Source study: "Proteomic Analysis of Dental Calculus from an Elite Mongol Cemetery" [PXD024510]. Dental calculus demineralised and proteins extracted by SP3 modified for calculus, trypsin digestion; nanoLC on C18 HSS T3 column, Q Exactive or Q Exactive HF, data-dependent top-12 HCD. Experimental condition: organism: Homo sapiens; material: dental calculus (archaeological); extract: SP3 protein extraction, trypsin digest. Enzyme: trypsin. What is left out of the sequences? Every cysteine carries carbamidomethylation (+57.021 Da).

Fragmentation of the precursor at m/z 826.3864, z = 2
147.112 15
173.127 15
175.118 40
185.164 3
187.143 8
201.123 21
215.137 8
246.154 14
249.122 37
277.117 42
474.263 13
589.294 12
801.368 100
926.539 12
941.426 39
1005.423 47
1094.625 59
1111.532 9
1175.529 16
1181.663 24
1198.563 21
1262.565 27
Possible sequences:
1. EFISGLGM(+15.99)PDDVEAR (0.99)
PTMs: oxidation on M8
Elemental formula: C70H110N18O26S
Calculated monoisotopic mass: 1650.7559 Da
Explained intensity: 78%
Cleavages seen: 9 of 14
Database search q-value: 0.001
Stretches of unproven order: E1-F2, G5-L6, G7-M8, P9-D10, V12-E13
Explained peaks: 173.127 -> internal-IS-CO, 175.118 -> y1, 201.123 -> internal-IS, 246.154 -> y2, 249.122 -> a2, 277.117 -> b2, 474.263 -> y4, 589.294 -> y5, 801.368 -> y7, 941.426 -> y9-CH4SO, 1005.423 -> y9, 1111.532 -> y11-CH4SO, 1175.529 -> y11, 1198.563 -> y12-CH4SO, 1262.565 -> y12